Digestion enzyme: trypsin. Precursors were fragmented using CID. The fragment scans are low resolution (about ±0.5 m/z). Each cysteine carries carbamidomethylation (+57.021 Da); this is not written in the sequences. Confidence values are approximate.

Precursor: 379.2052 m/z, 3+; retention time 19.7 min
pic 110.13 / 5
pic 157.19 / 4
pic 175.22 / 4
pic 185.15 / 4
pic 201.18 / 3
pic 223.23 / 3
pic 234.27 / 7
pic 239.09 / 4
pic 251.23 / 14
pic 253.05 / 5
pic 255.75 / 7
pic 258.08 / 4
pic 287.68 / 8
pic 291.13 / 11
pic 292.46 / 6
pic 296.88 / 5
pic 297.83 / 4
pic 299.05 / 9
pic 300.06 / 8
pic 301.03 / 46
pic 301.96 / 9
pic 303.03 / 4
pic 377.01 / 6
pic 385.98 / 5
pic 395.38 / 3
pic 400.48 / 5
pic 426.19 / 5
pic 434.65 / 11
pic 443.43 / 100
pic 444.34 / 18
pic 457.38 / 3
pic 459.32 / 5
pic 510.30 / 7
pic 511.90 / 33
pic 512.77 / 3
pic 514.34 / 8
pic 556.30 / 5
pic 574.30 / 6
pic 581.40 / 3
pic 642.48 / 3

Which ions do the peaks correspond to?
110.13 imm H, 157.19 y1-H2O, 175.22 y1, 223.23 a2, 251.23 b2, 385.98 y7^2+, 434.65 y8-H2O^2+ or y8-NH3^2+, 443.43 y8^2+, 457.38 y4, 511.90 y9^2+, 514.34 y5, 642.48 y6

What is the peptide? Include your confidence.
IHDQQGGPKR
Posterior probability: 99%

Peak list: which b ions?
b2.

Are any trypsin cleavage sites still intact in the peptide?
The number of missed sites is 1: after K9.

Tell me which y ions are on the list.
y1, y4, y5, y6, y7, y8 and y9.

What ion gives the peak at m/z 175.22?
The ion y1 gives the peak at m/z 175.22; it corresponds to the last residue (R), charge 1+.